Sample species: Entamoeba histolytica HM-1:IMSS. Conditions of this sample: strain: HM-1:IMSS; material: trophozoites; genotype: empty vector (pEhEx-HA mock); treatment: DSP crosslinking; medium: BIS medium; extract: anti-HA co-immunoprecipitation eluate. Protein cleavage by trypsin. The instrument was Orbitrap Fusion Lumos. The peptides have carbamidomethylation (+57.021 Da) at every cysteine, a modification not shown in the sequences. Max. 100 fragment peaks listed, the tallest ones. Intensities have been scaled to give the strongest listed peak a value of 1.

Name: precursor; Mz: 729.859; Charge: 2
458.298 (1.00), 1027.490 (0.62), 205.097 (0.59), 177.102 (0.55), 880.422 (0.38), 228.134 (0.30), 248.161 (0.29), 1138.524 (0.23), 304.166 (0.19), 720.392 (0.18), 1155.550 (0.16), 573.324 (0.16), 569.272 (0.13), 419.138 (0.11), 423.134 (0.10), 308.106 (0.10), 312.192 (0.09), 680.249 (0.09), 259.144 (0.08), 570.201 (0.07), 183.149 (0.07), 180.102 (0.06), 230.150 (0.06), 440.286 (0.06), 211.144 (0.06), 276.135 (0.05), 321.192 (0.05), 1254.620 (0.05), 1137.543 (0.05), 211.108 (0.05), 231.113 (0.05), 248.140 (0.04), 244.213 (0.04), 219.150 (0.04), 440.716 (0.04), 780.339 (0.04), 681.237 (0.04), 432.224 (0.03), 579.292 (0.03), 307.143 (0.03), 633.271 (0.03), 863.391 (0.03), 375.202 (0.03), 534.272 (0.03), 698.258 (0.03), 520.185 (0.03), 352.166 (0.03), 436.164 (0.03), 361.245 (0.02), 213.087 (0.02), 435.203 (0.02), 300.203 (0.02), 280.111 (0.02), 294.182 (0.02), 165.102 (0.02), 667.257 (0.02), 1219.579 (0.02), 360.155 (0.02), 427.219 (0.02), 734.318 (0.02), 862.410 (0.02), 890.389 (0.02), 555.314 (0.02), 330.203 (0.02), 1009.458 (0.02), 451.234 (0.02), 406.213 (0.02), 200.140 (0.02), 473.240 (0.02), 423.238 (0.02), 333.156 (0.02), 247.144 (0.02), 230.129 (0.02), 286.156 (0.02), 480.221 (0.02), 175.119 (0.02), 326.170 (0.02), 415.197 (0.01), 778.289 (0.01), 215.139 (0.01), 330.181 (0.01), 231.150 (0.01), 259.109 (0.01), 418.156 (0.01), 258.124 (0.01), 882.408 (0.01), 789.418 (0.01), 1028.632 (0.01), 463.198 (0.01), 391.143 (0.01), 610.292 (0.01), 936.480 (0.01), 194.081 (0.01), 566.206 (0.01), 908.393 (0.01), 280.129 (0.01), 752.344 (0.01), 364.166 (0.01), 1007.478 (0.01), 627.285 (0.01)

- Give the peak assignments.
  a2 at 177.102, int. PI-CO at 183.149, int. VQ-CO at 200.140, b2 at 205.097, int. PI at 211.144, int. DP at 213.087, int. IT at 215.139, int. FV-CO at 219.150, int. VQ at 228.134, y2-H2O at 230.150, int. FV at 247.144, int. QF-CO at 248.140, y2 at 248.161, int. QF at 276.135, int. FC-CO at 280.111, b3-H2O at 286.156, int. PIT-H2O at 294.182, b3 at 304.166, int. FC at 308.106, int. PIT at 312.192, int. DPI at 326.170, int. FDP at 360.155, y3 at 361.245, int. FVQ at 375.202, b4-NH3 at 415.197, int. CFD at 423.134, int. DPIT at 427.219, b4 at 432.224, int. QFC at 436.164, y4-H2O at 440.286, y7²⁺ at 440.716, y4 at 458.298, int. FDPI at 473.240, int. CFDP at 520.185, y5-H2O at 555.314, y9-H2O²⁺ at 569.272, int. FCFD at 570.201, y5 at 573.324, b5 at 579.292, y6 at 720.392, y7-H2O at 862.410, y7-NH3 at 863.391, y7 at 880.422, y8 at 1027.490, y9-H2O at 1137.543, y9-NH3 at 1138.524, y9 at 1155.550, y10 at 1254.620

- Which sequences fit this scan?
  GFVQFCFDPITK
Reliability: 0.99
Other possibilities: none in contention

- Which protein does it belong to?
  Elongation factor 2 (EHI_166810, B1N306), residues 270 to 281 (not unique: other genes encoding it, 2).

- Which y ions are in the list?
  y2, y3, y4, y5, y6, y7, y8, y9 and y10.

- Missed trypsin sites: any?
  Zero missed sites.

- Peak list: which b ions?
  b2, b3, b4 and b5.